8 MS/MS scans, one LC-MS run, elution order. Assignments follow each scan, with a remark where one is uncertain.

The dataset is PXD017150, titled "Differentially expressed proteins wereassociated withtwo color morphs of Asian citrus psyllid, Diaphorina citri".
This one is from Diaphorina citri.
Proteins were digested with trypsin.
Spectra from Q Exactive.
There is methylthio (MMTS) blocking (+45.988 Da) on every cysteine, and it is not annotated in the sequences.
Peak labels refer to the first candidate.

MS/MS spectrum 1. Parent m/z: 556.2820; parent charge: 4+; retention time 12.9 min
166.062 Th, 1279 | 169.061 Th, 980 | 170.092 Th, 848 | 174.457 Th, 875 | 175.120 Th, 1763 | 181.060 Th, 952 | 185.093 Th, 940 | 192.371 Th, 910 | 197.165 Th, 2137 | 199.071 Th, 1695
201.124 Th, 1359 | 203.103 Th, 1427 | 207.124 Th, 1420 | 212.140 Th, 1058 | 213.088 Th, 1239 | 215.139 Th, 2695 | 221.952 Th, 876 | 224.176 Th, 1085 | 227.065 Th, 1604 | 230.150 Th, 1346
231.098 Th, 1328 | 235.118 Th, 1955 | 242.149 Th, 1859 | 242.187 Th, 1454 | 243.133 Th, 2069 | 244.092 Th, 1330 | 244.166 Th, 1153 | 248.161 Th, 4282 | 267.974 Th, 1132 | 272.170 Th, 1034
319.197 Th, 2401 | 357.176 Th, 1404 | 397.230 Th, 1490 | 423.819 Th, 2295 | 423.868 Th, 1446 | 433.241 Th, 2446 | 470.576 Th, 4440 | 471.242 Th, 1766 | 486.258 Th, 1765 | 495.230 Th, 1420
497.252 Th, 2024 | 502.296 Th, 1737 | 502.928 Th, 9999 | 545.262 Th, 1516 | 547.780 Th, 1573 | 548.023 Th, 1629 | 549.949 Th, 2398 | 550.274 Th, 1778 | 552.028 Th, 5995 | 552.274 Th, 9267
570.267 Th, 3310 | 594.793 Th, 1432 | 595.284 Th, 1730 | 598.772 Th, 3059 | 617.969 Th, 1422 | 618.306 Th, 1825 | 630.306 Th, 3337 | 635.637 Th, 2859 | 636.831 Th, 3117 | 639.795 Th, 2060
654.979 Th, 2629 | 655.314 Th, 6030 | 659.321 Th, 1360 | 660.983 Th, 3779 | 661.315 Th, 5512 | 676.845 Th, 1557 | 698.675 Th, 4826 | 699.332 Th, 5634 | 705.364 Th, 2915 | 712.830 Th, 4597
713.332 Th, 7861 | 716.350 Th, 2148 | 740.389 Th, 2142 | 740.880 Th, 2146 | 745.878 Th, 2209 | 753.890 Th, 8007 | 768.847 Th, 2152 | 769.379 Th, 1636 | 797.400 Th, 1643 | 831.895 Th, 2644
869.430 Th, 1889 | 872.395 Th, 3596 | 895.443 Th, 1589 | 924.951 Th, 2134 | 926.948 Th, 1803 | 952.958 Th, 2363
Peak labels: 248.161 -> y2 | 319.197 -> y3 | 433.241 -> y4 | 636.831 -> y11++ | 705.364 -> y12++ | 470.576 -> y12+++ | 753.890 -> y13++ | 502.928 -> y13+++ | 617.969 -> y16+++ | 660.983 -> y17+++ | 698.675 -> y18+++ | 242.187 -> b2 | 486.258 -> b4 | 716.350 -> b6 | 895.443 -> b15++ | 230.150 -> y2-H2O | 224.176 -> b2-H2O | 235.118 -> b4-NH3++ | 552.028 -> parent-NH3++++ | 552.274 -> parent-NH3++++ isotope | 618.306 -> y16+++ isotope | 661.315 -> y17+++ isotope
Candidate: KLEDTEPHKRPEVDDNATK [near certain]
Formula: C93H152N28O35 | Mass error: +0.6 ppm | Protein match: LOW QUALITY PROTEIN: titin (LOC103524768, A0A3Q0IN52) | Position in protein: 2353-2371

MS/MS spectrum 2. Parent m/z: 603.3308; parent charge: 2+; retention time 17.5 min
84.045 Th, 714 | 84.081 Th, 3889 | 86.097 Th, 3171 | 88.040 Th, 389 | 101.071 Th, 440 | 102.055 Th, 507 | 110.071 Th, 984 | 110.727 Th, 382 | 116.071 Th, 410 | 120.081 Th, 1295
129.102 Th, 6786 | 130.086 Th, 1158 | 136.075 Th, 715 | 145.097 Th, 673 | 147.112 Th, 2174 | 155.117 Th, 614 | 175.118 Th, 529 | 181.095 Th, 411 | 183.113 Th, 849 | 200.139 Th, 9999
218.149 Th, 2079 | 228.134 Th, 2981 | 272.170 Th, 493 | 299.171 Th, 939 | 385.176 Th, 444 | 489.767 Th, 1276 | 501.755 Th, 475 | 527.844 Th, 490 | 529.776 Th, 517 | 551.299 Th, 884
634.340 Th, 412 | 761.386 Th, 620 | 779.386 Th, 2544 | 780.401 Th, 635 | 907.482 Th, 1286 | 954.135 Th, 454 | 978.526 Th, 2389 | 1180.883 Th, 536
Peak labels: 147.112 -> y1 | 218.149 -> y2 | 779.386 -> y7 | 907.482 -> y8 | 978.526 -> y9 | 489.767 -> y9++ | 228.134 -> b2 | 299.171 -> b3 | 129.102 -> y1-H2O | 130.086 -> y1-NH3 | 761.386 -> y7-H2O | 200.139 -> a2 | 84.045 -> immonium E-H2O | 84.081 -> immonium K-NH3 | 86.097 -> immonium L/I | 102.055 -> immonium E | 120.081 -> immonium F
Candidate: NIAKGEEFVAK [near certain]
Formula: C54H88N14O17 | Mass error: +1.5 ppm | Protein match: Malate dehydrogenase, mitochondrial (LOC103509286, A0A3Q0IXQ7) | Position in protein: 238-248

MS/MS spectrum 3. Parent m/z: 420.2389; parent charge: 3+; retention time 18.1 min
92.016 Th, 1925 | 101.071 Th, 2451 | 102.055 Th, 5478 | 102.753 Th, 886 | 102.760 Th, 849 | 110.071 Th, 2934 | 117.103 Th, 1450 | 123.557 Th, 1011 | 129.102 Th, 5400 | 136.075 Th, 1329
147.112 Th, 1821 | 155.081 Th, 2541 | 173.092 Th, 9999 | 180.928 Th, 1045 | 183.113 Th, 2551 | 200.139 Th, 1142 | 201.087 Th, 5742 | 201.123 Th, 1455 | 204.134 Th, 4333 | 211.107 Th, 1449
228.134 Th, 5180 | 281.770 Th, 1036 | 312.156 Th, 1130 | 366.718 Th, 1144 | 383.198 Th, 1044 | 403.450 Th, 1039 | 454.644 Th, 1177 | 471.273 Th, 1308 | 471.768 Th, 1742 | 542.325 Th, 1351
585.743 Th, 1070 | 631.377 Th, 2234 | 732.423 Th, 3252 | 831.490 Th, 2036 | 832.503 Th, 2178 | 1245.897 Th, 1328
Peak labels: 147.112 -> y1 | 204.134 -> y2 | 631.377 -> y6 | 732.423 -> y7 | 366.718 -> y7++ | 831.490 -> y8 | 201.087 -> b2 | 129.102 -> y1-H2O | 542.325 -> y5-H2O | 471.273 -> y9-H2O++ | 471.768 -> y9-NH3++ | 173.092 -> a2 | 183.113 -> int VT-H2O | 200.139 -> int VQ-CO | 201.123 -> int VT | 228.134 -> int VQ | 101.071 -> immonium Q | 102.055 -> immonium E
Candidate: AEVQVTALKDGK [near certain]
Formula: C54H95N15O19 | Mass error: +1.6 ppm | Protein match: LOW QUALITY PROTEIN: apolipophorins-like (LOC103505251, A0A3Q0IJI9) | Position in protein: 2146-2157

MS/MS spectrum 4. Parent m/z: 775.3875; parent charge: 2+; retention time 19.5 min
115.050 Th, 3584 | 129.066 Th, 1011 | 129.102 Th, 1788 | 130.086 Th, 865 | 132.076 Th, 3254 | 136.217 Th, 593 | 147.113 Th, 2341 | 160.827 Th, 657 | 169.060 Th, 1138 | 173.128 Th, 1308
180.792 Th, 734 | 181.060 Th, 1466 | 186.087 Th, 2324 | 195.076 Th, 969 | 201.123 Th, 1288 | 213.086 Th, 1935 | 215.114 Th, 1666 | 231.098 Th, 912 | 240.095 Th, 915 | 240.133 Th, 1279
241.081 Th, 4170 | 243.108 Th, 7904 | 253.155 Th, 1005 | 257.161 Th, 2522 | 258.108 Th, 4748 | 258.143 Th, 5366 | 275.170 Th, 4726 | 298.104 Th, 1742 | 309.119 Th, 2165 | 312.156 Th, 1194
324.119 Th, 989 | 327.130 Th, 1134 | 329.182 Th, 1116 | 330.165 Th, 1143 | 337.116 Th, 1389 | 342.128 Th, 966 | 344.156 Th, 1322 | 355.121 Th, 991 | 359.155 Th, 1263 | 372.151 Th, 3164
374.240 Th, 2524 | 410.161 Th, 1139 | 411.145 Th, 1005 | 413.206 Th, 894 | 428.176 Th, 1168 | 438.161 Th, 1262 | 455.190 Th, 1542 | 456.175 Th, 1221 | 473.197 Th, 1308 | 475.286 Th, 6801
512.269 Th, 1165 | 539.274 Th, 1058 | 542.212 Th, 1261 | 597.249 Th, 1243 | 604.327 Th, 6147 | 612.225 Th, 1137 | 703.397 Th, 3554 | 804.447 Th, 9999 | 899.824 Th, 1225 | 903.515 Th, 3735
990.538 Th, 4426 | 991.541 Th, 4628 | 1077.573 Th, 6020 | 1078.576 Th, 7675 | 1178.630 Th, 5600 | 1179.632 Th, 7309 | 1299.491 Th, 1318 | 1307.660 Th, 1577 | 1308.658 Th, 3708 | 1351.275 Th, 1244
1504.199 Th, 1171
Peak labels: 147.113 -> y1 | 275.170 -> y2 | 374.240 -> y3 | 475.286 -> y4 | 604.327 -> y5 | 703.397 -> y6 | 804.447 -> y7 | 903.515 -> y8 | 990.538 -> y9 | 1077.573 -> y10 | 1178.630 -> y11 | 1307.660 -> y12 | 115.050 -> b2 | 243.108 -> b3 | 372.151 -> b4 | 473.197 -> b5 | 129.102 -> y1-H2O | 130.086 -> y1-NH3 | 257.161 -> y2-H2O | 258.143 -> y2-NH3 | 355.121 -> b4-NH3 | 455.190 -> b5-H2O | 456.175 -> b5-NH3 | 542.212 -> b6-H2O | 215.114 -> a3 | 344.156 -> a4 | 173.128 -> int VT-CO | 186.087 -> int GQ | 201.123 -> int VT | 213.086 -> int ET-H2O | 231.098 -> int ET | 240.095 -> int QE-H2O | 258.108 -> int QE | 312.156 -> int TVE-H2O | 329.182 -> int TVQ | 330.165 -> int TVE | 359.155 -> int QET | 991.541 -> y9 isotope | 1078.576 -> y10 isotope | 1179.632 -> y11 isotope
Candidate: GGQETSSVTVETVQK [near certain]
Formula: C63H108N18O27 | Mass error: -1.7 ppm | Protein match: Filamin-A (LOC103518042, A0A3Q0JBD9) | Position in protein: 495-509

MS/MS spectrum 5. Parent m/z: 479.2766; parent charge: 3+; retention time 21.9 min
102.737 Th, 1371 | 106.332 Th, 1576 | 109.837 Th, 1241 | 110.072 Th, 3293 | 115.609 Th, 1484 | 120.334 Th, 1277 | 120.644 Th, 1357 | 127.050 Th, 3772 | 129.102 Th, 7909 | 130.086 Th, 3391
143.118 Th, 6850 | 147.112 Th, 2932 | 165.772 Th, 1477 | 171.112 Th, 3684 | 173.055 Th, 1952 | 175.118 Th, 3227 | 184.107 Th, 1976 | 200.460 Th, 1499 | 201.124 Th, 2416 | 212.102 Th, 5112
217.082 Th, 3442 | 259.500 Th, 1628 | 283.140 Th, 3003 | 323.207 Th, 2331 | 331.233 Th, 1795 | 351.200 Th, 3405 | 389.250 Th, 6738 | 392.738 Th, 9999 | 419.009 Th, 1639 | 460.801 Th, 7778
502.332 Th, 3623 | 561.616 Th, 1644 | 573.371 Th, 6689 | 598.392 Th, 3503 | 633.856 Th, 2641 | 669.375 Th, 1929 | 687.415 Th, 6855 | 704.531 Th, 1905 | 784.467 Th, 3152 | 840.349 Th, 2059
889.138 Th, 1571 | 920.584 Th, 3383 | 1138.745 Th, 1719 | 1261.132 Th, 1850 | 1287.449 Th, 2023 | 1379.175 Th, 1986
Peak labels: 147.112 -> y1 | 331.233 -> y3 | 598.392 -> y6 | 920.584 -> y9 | 460.801 -> y9++ | 171.112 -> b2 | 129.102 -> y1-H2O | 130.086 -> y1-NH3 | 143.118 -> a2 | 323.207 -> int PPK
Candidate: VASEEPPKPAVALK [very likely]
Formula: C65H110N16O20 | Mass error: -0.2 ppm | Protein match: MICOS complex subunit (LOC103505869, A0A1S3CV66) | Position in protein: 212-225

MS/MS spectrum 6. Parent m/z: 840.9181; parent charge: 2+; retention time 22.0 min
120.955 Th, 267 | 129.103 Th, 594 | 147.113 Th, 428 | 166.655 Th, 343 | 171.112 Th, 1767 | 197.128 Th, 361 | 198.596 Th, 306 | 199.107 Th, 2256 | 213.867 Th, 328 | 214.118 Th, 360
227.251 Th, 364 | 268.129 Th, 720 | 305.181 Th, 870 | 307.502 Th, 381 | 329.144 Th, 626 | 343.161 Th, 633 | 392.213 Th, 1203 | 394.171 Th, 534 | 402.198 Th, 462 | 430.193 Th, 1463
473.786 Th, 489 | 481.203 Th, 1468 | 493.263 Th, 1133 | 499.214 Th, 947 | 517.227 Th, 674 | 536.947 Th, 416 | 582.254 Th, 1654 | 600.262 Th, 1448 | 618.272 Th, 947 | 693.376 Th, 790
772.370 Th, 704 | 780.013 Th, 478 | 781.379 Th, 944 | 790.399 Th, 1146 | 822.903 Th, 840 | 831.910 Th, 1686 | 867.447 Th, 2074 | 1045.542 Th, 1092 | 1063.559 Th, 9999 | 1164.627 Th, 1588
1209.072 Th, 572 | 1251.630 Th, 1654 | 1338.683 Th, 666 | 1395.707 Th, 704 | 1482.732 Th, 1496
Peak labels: 147.113 -> y1 | 305.181 -> y3 | 392.213 -> y4 | 493.263 -> y5 | 693.376 -> y7 | 867.447 -> y9 | 1063.559 -> y11 | 1164.627 -> y12 | 1251.630 -> y13 | 1338.683 -> y14 | 1395.707 -> y15 | 1482.732 -> y16 | 790.399 -> y17++ | 199.107 -> b2 | 343.161 -> b4 | 430.193 -> b5 | 517.227 -> b6 | 618.272 -> b7 | 129.103 -> y1-H2O | 1045.542 -> y11-H2O | 781.379 -> y17-H2O++ | 268.129 -> b3-H2O | 499.214 -> b6-H2O | 600.262 -> b7-H2O | 171.112 -> a2 | 402.198 -> a5 | 831.910 -> parent-H2O++ | 197.128 -> int PV | 329.144 -> int PSGS
Candidate: TPSGSSTPVSSSLTSGTK [near certain]
Formula: C68H117N19O30 | Mass error: +0.2 ppm | Protein match: Pre-mRNA-splicing factor cwc22-like isoform X1 (LOC103509848, A0A3Q0IYW3) | Position in protein: 213-230

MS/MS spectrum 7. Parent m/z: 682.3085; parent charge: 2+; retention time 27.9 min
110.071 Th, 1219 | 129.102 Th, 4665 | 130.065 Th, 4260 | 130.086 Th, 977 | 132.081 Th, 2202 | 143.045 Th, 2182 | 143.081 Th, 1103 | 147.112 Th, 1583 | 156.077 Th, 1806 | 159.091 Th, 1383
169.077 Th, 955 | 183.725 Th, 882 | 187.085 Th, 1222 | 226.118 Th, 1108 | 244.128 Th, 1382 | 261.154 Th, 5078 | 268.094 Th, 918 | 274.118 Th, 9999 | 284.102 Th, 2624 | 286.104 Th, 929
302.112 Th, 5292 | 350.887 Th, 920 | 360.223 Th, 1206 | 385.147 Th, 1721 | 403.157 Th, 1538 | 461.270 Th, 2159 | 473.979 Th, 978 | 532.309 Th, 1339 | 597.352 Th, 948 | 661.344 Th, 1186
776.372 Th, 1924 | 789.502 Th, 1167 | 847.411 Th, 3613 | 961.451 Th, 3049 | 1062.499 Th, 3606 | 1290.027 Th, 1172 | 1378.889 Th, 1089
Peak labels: 147.112 -> y1 | 261.154 -> y2 | 360.223 -> y3 | 461.270 -> y4 | 532.309 -> y5 | 661.344 -> y6 | 776.372 -> y7 | 847.411 -> y8 | 961.451 -> y9 | 1062.499 -> y10 | 302.112 -> b2 | 403.157 -> b3 | 129.102 -> y1-H2O | 130.086 -> y1-NH3 | 244.128 -> y2-NH3 | 284.102 -> b2-H2O | 385.147 -> b3-H2O | 274.118 -> a2 | 159.091 -> immonium W
Candidate: DWTNADEATVNK [near certain]
Formula: C57H86N16O23 | Mass error: -2.0 ppm

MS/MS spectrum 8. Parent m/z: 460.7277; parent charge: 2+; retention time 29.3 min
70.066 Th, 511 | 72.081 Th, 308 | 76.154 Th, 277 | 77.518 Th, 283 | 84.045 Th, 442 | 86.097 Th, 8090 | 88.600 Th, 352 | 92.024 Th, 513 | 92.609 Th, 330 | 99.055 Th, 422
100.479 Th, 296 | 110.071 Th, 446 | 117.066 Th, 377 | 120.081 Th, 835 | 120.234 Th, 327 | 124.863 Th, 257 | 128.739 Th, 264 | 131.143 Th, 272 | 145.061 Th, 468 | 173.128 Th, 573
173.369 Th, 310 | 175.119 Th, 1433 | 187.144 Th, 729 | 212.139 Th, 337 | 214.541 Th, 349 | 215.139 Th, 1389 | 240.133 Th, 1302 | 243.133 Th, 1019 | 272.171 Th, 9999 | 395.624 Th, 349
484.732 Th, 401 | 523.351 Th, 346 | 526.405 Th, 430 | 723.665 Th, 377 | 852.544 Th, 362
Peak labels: 175.119 -> y1 | 272.171 -> y2 | 145.061 -> b2 | 240.133 -> b3-H2O | 117.066 -> a2 | 215.139 -> int LE-CO | 243.133 -> int LE | 70.066 -> immonium P | 84.045 -> immonium E-H2O | 86.097 -> immonium L/I | 120.081 -> immonium F
Candidate: GSLEFDPR [likely]